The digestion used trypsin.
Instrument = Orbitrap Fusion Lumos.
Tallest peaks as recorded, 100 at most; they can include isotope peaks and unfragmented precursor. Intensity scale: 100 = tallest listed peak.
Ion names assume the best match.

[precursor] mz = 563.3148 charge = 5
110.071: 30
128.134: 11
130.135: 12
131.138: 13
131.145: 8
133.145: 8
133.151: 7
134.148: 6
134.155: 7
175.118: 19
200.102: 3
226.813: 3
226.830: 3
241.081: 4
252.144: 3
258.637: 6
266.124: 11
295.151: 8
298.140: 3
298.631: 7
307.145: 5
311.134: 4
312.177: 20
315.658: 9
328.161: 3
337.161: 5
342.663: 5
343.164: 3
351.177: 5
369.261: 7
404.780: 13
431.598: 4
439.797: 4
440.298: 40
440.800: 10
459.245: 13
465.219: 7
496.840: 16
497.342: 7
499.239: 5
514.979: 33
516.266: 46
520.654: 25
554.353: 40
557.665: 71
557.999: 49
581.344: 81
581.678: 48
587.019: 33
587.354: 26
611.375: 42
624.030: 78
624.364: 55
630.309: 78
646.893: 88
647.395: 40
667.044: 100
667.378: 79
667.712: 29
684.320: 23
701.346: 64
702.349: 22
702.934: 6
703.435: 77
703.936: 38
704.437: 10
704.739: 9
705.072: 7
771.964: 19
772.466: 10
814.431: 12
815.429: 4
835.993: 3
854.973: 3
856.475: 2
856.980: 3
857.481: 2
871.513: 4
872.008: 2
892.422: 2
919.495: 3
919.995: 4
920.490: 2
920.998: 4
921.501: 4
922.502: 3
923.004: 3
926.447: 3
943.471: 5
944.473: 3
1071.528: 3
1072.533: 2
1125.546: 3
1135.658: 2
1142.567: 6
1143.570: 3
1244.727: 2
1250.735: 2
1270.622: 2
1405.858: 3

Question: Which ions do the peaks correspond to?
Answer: 175.118 -> y1+ +R, 312.177 -> y2+ +H, 459.245 -> y3+ +F, 516.266 -> y4+ +G, 258.637 -> y4++, 630.309 -> y5+ +N, 315.658 -> y5++, 701.346 -> y6+ +A, 351.177 -> y6++, 814.431 -> y7+ +L, 943.471 -> y8+ +E, 1071.528 -> y9+ +Q, 1142.567 -> y10+ +A, 1270.622 -> y11+ +Q, 369.261 -> b1++ +[TMTpro]-K[TMTpro], 404.780 -> b2++ +A, 440.298 -> b3++ +A, 496.840 -> b4++ +I, 554.353 -> b5++ +D, 611.375 -> b6++ +N, 646.893 -> b7++ +A, 1405.858 -> b8+ +I, 703.435 -> b8++, 771.964 -> b9++ +H, 514.979 -> b9+++, 835.993 -> b10++ +Q, 557.665 -> b10+++, 871.513 -> b11++ +A, 581.344 -> b11+++, 624.030 -> b12+++ +Q, 667.044 -> b13+++ +E, 704.739 -> b14+++ +L, 295.151 -> y2-NH3+, 499.239 -> y4-NH3+, 307.145 -> y5-NH3++, 684.320 -> y6-NH3+, 342.663 -> y6-NH3++, 926.447 -> y8-NH3+, 1125.546 -> y10-NH3+, 200.102 -> int. QA, 266.124 -> int. HQ, 328.161 -> int. QAQ, 337.161 -> int. HQA, 465.219 -> int. HQAQ, 110.071 -> H immonium, 128.134 -> reporter ion, 130.135 -> reporter ion, 131.138 -> reporter ion, 131.145 -> reporter ion, 133.145 -> reporter ion, 133.151 -> reporter ion, 134.148 -> reporter ion, 134.155 -> reporter ion, 343.164 -> y6-NH3++ isotope, 440.800 -> b3++ isotope, 497.342 -> b4++ isotope, 557.999 -> b10+++ isotope, 581.678 -> b11+++ isotope, 624.364 -> b12+++ isotope, 647.395 -> b7++ isotope, 667.378 -> b13+++ isotope, 667.712 -> b13+++ 2nd isotope, 702.349 -> y6+ isotope, 703.936 -> b8++ isotope, 704.437 -> b8++ 2nd isotope, 705.072 -> b14+++ isotope, 772.466 -> b9++ isotope, 815.429 -> y7+ isotope, 872.008 -> b11++ isotope, 944.473 -> y8+ isotope, 1072.533 -> y9+ isotope, 1143.570 -> y10+ isotope

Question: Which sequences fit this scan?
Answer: [TMTpro]-K[TMTpro]AAIDNAIHQAQELANGFHR 0.99

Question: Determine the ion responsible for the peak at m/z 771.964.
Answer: The peak at m/z 771.964 comes from b9++, that is, the first 9 residues (KAAIDNAIH), charge 2+.

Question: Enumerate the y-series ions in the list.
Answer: y1, y2, y3, y4, y5, y6, y7, y8, y9, y10 and y11.